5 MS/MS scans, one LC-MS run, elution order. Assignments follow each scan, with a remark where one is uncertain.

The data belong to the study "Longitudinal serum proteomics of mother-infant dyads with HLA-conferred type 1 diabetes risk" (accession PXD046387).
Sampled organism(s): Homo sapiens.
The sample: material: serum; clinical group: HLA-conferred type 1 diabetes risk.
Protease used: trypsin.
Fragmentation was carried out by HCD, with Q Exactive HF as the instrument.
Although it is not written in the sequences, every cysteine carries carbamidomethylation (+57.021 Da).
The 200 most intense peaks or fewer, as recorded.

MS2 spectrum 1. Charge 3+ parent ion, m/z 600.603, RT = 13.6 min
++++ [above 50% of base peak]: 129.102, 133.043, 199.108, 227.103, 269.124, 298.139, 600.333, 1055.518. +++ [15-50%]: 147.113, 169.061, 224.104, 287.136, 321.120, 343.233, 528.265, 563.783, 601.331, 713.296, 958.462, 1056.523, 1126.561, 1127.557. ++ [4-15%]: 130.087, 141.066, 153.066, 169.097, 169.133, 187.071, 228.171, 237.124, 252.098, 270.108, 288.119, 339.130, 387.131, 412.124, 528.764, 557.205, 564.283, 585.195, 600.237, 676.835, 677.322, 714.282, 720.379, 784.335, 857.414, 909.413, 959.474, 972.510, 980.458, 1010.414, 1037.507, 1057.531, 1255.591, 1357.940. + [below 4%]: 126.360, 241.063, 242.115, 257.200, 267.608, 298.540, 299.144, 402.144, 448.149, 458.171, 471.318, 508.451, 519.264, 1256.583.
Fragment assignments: 129.102 (y1-18), 130.087 (y1-17), 133.043 (immonium C(cam)), 147.113 (y1), 169.061 (b2-18), 187.071 (b2), 228.171 (y2-18), 270.108 (b3-18), 288.119 (b3), 298.139 (internal-PEA), 299.144 (internal-PEA isotope), 343.233 (y3), 387.131 (internal-CPE), 448.149 (b4), 458.171 (internal-CPEA), 519.264 (y9-18(2+)), 528.265 (y9(2+)), 528.764 (y9(2+) isotope), 563.783 (y10(2+)), 564.283 (y10(2+) isotope), 585.195 (internal-PTD[Dehydrated]EC), 676.835 (y12(2+)), 713.296 (internal-PTD[Dehydrated]ECK), 857.414 (y7), 958.462 (y8), 959.474 (y8 isotope), 1037.507 (y9-18), 1055.518 (y9), 1056.523 (y9 isotope), 1057.531 (y9 2nd isotope), 1126.561 (y10), 1127.557 (y10 isotope), 1255.591 (y11)
ID: EGTCPEAPTD[Dehydrated]ECKPVK - 0.60 or EGTCPEAPTDE[Dehydrated]CKPVK - 0.20 or EGTCPEAPT[Dehydrated]DECKPVK - 0.05
The fragments leave the site open.

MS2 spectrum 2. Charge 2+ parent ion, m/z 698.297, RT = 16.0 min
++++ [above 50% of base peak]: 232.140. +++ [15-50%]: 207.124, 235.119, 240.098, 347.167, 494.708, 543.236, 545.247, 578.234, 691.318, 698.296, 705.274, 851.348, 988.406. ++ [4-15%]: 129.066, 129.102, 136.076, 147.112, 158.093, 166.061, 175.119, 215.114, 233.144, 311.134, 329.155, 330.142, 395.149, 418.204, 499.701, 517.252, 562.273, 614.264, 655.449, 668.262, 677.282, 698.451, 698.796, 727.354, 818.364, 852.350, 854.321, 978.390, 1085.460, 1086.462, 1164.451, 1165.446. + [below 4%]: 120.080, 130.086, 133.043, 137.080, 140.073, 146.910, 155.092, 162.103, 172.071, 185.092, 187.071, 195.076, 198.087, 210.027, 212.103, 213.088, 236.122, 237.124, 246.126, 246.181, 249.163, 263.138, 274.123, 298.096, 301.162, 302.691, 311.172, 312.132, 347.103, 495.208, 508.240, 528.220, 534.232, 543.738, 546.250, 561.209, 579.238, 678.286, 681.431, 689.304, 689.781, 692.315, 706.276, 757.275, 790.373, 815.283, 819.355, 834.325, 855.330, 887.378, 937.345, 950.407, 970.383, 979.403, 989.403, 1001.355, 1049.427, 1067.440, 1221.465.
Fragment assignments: -
ID: unassigned

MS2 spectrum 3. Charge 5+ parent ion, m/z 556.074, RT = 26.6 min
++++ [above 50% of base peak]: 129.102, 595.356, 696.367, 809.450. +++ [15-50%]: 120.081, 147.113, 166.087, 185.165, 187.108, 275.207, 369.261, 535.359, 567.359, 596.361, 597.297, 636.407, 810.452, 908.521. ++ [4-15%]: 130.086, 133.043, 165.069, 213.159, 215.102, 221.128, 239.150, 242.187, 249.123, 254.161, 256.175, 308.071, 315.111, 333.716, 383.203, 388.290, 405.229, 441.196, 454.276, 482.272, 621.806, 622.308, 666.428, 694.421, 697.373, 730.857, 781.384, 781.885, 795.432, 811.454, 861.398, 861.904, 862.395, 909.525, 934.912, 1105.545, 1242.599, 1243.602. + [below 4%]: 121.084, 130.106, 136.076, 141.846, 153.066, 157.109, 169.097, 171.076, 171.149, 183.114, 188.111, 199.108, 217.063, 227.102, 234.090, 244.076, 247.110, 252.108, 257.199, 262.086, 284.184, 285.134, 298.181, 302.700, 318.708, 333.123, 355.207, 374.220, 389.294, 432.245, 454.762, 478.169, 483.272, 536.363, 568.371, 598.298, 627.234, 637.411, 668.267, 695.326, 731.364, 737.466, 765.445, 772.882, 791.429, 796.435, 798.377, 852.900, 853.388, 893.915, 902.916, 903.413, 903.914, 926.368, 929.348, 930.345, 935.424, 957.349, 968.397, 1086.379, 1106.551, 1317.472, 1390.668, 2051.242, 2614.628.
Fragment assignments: 120.081 (immonium F), 121.084 (immonium F isotope), 129.102 (y1-18), 130.086 (y1-17), 130.106 (y1-18 isotope), 133.043 (immonium C(cam)), 147.113 (y1), 185.165 (a2), 187.108 (internal-VD-28), 188.111 (internal-VD-28 isotope), 199.108 (internal-PE-28), 213.159 (b2), 215.102 (internal-VD), 221.128 (internal-TF-28), 227.102 (internal-PE), 234.090 (internal-CT-28), 242.187 (internal-LK), 244.076 (internal-CT-18), 247.110 (internal-VM[Oxidation]), 249.123 (internal-TF), 254.161 (internal-RP), 256.175 (internal-VR), 257.199 (y2-18), 262.086 (internal-CT), 275.207 (y2), 285.134 (internal-FH), 298.181 (b5(2+)), 308.071 (internal-M[Oxidation]C), 315.111 (internal-CTA-18), 318.708 (y5(2+)), 333.123 (internal-CTA), 369.261 (b3), 374.220 (y6-18(2+)), 383.203 (internal-RPE), 388.290 (y3), 389.294 (y3 isotope), 405.229 (b7(2+)), 441.196 (internal-PEVD), 454.762 (b8(2+)), 478.169 (internal-HDNE[Dehydrated]), 482.272 (internal-VRPE), 483.272 (internal-VRPE isotope), 535.359 (y4), 536.363 (y4 isotope), 567.359 (a5), 595.356 (b5), 596.361 (b5 isotope), 621.806 (y10(2+)), 622.308 (y10(2+) isotope), 636.407 (y5), 637.411 (y5 isotope), 666.428 (a6), 694.421 (b6), 730.857 (y12(2+)), 731.364 (y12(2+) isotope), 765.445 (y6), 781.384 (y13(2+)), 781.885 (y13(2+) isotope), 791.429 (b7-18), 809.450 (b7), 810.452 (b7 isotope), 811.454 (b7 2nd isotope), 861.398 (y14(2+)), 861.904 (y14(2+) isotope), 893.915 (b15(2+)), 902.916 (y15-64(2+)), 903.413 (y15-64(2+) isotope), 903.914 (y15-64(2+) 2nd isotope), 908.521 (b8), 909.525 (b8 isotope), 934.912 (y15(2+)), 1105.545 (y9), 1106.551 (y9 isotope), 1242.599 (y10), 1243.602 (y10 isotope)
ID: LVRPEVDVM[Oxidation]CTAFHDNE[Dehydrated]ETFLKK - 0.50 or LVRPEVDVM[Oxidation]CTAFHD[Dehydrated]NEETFLKK - 0.25 or LVRPEVDVM[Oxidation]CTAFHDNEE[Dehydrated]TFLKK - 0.10
The fragments leave the site open.

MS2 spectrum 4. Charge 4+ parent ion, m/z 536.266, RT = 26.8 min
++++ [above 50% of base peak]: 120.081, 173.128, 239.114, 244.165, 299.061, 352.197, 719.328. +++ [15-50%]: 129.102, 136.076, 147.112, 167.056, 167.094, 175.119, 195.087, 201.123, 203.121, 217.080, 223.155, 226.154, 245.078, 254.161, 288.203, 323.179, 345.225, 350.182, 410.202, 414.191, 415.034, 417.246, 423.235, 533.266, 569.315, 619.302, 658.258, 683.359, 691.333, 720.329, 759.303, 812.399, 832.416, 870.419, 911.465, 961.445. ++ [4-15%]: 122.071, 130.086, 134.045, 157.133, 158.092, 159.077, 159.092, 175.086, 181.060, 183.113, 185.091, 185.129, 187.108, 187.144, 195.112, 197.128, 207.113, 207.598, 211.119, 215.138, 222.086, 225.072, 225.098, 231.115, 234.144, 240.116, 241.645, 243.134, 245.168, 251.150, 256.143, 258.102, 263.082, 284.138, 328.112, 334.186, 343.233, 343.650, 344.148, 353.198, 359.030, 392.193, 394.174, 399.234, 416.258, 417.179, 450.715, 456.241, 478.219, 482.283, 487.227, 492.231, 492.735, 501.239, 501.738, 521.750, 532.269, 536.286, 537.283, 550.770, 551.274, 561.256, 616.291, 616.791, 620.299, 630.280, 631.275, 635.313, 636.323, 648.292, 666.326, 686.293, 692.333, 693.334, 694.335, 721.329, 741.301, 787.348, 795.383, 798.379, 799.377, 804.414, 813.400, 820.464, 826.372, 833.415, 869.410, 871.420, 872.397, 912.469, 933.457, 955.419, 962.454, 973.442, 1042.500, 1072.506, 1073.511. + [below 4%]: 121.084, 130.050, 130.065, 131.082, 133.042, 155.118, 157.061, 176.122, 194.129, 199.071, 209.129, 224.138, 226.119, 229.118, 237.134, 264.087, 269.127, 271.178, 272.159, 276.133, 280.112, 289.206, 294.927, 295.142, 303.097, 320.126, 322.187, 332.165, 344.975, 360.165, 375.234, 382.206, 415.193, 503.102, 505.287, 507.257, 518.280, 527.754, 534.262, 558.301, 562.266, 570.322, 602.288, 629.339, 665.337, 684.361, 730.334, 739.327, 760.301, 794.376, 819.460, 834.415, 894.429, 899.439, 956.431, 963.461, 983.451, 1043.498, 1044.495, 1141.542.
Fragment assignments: 158.092 (y1-17), 175.119 (y1), 176.122 (y1 isotope), 241.645 (y4(2+)), 271.178 (y2-17), 288.203 (y2), 289.206 (y2 isotope), 295.142 (b5(2+)), 343.650 (b6(2+)), 345.225 (y3), 394.174 (b7(2+)), 450.715 (b8(2+)), 456.241 (y8(2+)), 482.283 (y4), 492.231 (b9-18(2+)), 492.735 (b9-18(2+) isotope), 501.239 (b9(2+)), 501.738 (b9(2+) isotope), 550.770 (b10(2+)), 551.274 (b10(2+) isotope), 569.315 (y5), 570.322 (y5 isotope), 616.291 (b11(2+)), 616.791 (b11(2+) isotope), 666.326 (y6-17), 683.359 (y6), 684.361 (y6 isotope), 686.293 (b6), 787.348 (b7), 795.383 (y7-17), 812.399 (y7), 813.400 (y7 isotope), 911.465 (y8), 912.469 (y8 isotope), 983.451 (b9-18), 1042.500 (y9), 1043.498 (y9 isotope), 1044.495 (y9 2nd isotope)
ID: M[Oxidation]RPSTD[Dehydrated]TITVMVENSHGLR - 0.40 or M[Oxidation]RPST[Dehydrated]DTITVMVENSHGLR - 0.25 or M[Oxidation]RPS[Dehydrated]TDTITVMVENSHGLR - 0.15 or M[Oxidation]RPSTDT[Dehydrated]ITVMVENSHGLR - 0.05
The fragments leave the site open.

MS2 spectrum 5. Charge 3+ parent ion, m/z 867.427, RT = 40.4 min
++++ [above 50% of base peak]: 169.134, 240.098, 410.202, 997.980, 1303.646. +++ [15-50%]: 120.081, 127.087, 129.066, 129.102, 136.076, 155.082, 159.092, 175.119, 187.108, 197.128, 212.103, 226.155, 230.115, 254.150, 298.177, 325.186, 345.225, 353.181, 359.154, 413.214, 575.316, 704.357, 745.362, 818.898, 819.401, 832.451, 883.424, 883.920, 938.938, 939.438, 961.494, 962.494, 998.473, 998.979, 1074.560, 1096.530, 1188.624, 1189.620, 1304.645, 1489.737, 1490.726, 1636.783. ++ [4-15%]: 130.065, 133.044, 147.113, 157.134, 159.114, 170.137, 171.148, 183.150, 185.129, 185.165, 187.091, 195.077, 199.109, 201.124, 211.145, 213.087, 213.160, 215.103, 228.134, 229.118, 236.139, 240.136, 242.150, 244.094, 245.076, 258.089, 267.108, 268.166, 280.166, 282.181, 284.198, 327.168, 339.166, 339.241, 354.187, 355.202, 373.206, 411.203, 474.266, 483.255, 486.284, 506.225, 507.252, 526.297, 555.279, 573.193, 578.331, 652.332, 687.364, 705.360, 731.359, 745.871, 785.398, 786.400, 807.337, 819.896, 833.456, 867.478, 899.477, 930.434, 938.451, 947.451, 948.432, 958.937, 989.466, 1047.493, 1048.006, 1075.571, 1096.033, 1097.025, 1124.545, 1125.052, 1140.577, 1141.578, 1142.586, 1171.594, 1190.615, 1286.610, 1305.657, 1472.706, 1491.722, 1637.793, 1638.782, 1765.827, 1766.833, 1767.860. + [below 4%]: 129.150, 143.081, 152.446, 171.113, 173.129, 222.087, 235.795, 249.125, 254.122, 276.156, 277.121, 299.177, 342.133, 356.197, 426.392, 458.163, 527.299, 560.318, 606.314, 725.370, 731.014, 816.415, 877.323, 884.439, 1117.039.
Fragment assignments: 120.081 (immonium F), 127.087 (internal-GP-28), 155.082 (internal-GP), 159.092 (immonium W), 169.134 (internal-PV-28), 170.137 (internal-PV-28 isotope), 171.113 (internal-LG), 173.129 (internal-VT-28), 175.119 (y1), 197.128 (internal-PV), 201.124 (internal-VT), 212.103 (a2), 222.087 (b2-18), 228.134 (internal-NL), 230.115 (internal-TQ), 240.098 (b2), 242.150 (internal-QL), 254.150 (internal-GPV), 268.166 (internal-LGP), 280.166 (internal-PVT-18), 298.177 (internal-PVT), 325.186 (a3), 345.225 (y3), 353.181 (b3), 354.187 (b3 isotope), 359.154 (internal-TQE), 410.202 (b4), 411.203 (b4 isotope), 474.266 (y4), 506.225 (internal-TQEF), 507.252 (b5), 555.279 (internal-PVTQE), 575.316 (y5), 578.331 (a6), 606.314 (b6), 652.332 (y11(2+)), 704.357 (y6), 705.360 (y6 isotope), 745.362 (y12(2+)), 818.898 (y13(2+)), 819.401 (y13(2+) isotope), 819.896 (y13(2+) 2nd isotope), 832.451 (y7), 833.456 (y7 isotope), 883.424 (y14(2+)), 883.920 (y14(2+) isotope), 938.451 (y15-18(2+)), 938.938 (y15-17(2+)), 939.438 (y15-17(2+) isotope), 947.451 (y15(2+)), 961.494 (y8), 962.494 (y8 isotope), 989.466 (y16-17(2+)), 997.980 (y16(2+)), 998.473 (y16(2+) isotope), 998.979 (y16(2+) 2nd isotope), 1047.493 (y17(2+)), 1074.560 (y9), 1075.571 (y9 isotope), 1096.033 (y18(2+)), 1124.545 (y19(2+)), 1125.052 (y19(2+) isotope), 1171.594 (y10-17), 1188.624 (y10), 1189.620 (y10 isotope), 1190.615 (y10 2nd isotope), 1286.610 (y11-17), 1303.646 (y11), 1304.645 (y11 isotope), 1305.657 (y11 2nd isotope), 1472.706 (y12-17), 1489.737 (y12), 1636.783 (y13), 1637.793 (y13 isotope), 1638.782 (y13 2nd isotope), 1765.827 (y14), 1766.833 (y14 isotope)
ID: [Glu->pyro-Glu]-EQLGPVTQEFWDNLEKETEGLR - 0.75